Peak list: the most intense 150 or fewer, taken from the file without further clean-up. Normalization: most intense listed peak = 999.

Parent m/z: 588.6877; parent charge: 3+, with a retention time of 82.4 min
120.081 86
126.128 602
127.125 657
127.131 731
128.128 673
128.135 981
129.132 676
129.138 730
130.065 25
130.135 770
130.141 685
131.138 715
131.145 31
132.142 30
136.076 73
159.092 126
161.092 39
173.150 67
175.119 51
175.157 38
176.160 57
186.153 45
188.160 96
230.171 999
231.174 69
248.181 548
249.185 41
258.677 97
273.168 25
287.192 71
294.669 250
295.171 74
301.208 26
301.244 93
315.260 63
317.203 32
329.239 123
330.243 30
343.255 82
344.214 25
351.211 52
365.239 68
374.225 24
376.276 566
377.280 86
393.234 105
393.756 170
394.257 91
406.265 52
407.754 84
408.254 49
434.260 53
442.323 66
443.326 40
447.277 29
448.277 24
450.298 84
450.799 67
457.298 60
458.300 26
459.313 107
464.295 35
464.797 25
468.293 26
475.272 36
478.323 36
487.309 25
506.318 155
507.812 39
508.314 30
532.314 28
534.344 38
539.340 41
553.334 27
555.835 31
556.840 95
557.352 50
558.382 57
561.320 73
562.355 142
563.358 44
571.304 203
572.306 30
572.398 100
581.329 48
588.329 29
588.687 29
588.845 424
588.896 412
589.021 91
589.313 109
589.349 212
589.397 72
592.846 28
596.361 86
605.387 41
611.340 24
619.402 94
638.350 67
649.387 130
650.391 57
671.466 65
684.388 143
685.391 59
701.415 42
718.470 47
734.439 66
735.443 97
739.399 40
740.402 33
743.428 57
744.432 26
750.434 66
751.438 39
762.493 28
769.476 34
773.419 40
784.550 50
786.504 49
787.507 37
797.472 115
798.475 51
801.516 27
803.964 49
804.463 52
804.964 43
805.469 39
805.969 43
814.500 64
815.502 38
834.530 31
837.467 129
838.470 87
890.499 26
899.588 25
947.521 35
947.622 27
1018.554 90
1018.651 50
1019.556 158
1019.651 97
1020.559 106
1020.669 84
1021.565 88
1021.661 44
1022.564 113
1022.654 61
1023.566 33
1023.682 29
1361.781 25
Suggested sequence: [TMT6plex]-SRDLLISTSWK[TMT6plex]
Estimated probability: 0.99
Elemental formula: C74[13C]8H136N18[15N]2O22
Calculated mass: 1763.0347 Da
Precursor error: +3.7 ppm
Backbone bonds with an ion: 9 of 10
Protein match: Ferroptosis suppressor protein 1 (Aifm2, Q8BUE4)
Location: 356-366
Organism: Mus musculus
Stretches of unproven order: R2-D3
Assigned peaks: tag reporter at 126.128; tag reporter at 127.125; tag reporter at 127.131; tag reporter at 128.128; tag reporter at 128.135; tag reporter at 129.132; tag reporter at 129.138; tag reporter at 130.135; tag reporter at 130.141; tag reporter at 131.138; tag reporter at 131.145; tag reporter isotope at 132.142; immonium W at 159.092; whole tag at 230.171; whole tag isotope at 231.174; y2-17^2 at 273.168; b3^2 at 294.669; b3^2 isotope at 295.171; b1 at 317.203; b4^2 at 351.211; y1 at 376.276; y1 isotope at 377.280; b5^2 at 407.754; b5^2 isotope at 408.254; b6^2 at 464.295; b6^2 isotope at 464.797; b7^2 at 507.812; b7^2 isotope at 508.314; y2 at 562.355; y2 isotope at 563.358; b3-17 at 571.304; b3-17 isotope at 572.306; precursor^3 at 588.687; b9-18^2 at 592.846; y3 at 649.387; y3 isotope at 650.391; b4-17 at 684.388; b4-17 isotope at 685.391; b4 at 701.415; y4 at 750.434; y4 isotope at 751.438; a5 at 786.504; a5 isotope at 787.507; b5-17 at 797.472; b5-17 isotope at 798.475; b5 at 814.500; b5 isotope at 815.502; y5 at 837.467; y5 isotope at 838.470

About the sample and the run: The sample originates from Mus musculus. Sample conditions: material: spinal cord, Triton X-100 insoluble fraction; extract: 0.5% Triton X-100 insoluble fraction. Digestion of the proteins employed trypsin. MS/MS acquired on Orbitrap Fusion Lumos.